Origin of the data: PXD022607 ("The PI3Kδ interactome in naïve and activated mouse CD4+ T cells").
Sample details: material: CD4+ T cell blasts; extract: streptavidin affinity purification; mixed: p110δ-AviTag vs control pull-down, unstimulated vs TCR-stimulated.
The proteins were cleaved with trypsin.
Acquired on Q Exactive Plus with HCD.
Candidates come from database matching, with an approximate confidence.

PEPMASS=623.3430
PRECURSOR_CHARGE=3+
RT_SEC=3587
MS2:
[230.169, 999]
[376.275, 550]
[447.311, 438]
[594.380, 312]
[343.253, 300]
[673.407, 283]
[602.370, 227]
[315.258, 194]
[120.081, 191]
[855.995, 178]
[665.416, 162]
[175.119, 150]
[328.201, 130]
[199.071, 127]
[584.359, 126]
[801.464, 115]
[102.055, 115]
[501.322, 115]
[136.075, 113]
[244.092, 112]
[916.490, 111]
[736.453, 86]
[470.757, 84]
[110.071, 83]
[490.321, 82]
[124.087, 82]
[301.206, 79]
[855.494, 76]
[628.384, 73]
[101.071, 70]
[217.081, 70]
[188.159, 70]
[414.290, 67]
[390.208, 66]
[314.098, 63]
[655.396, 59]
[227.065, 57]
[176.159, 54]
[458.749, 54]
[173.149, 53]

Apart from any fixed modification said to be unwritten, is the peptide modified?
Reportable modification: yes; a TMT 6/10/11-plex tag on the N-terminus and a TMT 6/10/11-plex tag on K14.

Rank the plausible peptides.
[+229.1629]-ALSTAQDSEAAFAK[+229.1629]
ID confidence: 99%

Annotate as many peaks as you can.
376.28 y1
447.31 y2
594.38 y3
665.42 y4
736.45 y5
301.21 b1
414.29 b2
501.32 b3
602.37 b4
673.41 b5
801.46 b6
916.49 b7
584.36 b4-H2O
655.40 b5-H2O
199.07 int SE-H2O
217.08 int SE
244.09 int QD
101.07 imm. Q
102.06 imm. E
120.08 imm. F
230.17 intact tag

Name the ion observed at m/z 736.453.
m/z 736.453 is assigned as y5, that is, the last 5 residues (AAFAK), charge 1+.

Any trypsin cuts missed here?
Missed sites: 0.

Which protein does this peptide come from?
Telomeric repeat-binding factor 2 (Terf2, O35144), residues 338 to 351.